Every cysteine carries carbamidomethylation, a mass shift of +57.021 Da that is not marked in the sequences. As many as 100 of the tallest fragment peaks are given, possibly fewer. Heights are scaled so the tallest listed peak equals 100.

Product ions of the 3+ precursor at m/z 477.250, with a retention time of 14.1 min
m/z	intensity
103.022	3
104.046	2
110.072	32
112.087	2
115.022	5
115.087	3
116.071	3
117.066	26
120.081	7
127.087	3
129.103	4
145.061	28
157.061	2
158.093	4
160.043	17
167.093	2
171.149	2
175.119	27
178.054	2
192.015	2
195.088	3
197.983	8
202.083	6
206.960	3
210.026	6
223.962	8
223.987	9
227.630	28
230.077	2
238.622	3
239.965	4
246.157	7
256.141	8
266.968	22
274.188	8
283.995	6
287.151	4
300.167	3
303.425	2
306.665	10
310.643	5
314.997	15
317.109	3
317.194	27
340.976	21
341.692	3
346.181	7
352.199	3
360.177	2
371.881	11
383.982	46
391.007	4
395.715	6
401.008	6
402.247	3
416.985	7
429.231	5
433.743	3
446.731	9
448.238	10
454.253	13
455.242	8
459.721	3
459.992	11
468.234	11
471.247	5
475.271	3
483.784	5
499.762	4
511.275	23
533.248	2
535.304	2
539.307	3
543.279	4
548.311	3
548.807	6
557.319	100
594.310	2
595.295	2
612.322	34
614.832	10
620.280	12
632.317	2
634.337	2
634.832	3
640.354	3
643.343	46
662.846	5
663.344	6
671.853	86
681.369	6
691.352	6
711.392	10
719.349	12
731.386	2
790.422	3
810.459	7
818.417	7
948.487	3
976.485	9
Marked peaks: {"175.119": "y1", "246.157": "y2", "317.194": "y3", "454.253": "y4", "227.630": "y4^2", "511.275": "y5", "256.141": "y5^2", "612.322": "y6", "306.665": "y6^2", "711.392": "y7", "810.459": "y8", "483.784": "y9^2", "557.319": "y10^2", "614.832": "y11^2", "643.343": "y12^2", "429.231": "y12^3", "671.853": "y13^2", "448.238": "y13^3", "145.061": "b2", "202.083": "b3", "317.109": "b4", "620.280": "b6", "310.643": "b6^2", "719.349": "b7", "360.177": "b7^2", "818.417": "b8", "976.485": "b10", "158.093": "y1-NH3", "300.167": "y3-NH3", "594.310": "y6-H2O", "595.295": "y6-NH3", "475.271": "y9-NH3^2", "548.311": "y10-H2O^2", "548.807": "y10-NH3^2", "634.337": "y12-H2O^2", "634.832": "y12-NH3^2", "662.846": "y13-H2O^2", "663.344": "y13-NH3^2", "117.066": "a2", "691.352": "a7", "790.422": "a8", "948.487": "a10", "471.247": "precursor-H2O^3", "167.093": "internal GH-CO", "195.088": "internal GH", "230.077": "internal GGD", "110.072": "imm(H)", "112.087": "imm(R-NH3)", "120.081": "imm(F)"}
Possible sequences:
#1 SGGDFRVVTGHAAR [99%]
Modifications: none | Molecular formula: C60H96N22O19 | Calculated monoisotopic mass: 1428.7222 Da | Explained intensity: 67% | Backbone bonds with an ion: 13 of 13 | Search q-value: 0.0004 | Protein match: Right handed beta helix domain-containing protein (NITINOP_2435, A0A0S4KUD4) | Species: Candidatus Nitrospira | Precursor neutral mass: 1428.728 Da | Residues the ladder does not order: none

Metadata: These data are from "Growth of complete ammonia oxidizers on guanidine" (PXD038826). The origin of the sample is Candidatus Nitrospira inopinata. Proteomics of the comammox bacterium Nitrospira inopinata grown on guanidine or ammonium as sole substrate. The design compares protein expression between the two substrate treatments, with replicate cultures. enzyme=trypsin. Run on Q Exactive HF, fragmented with HCD.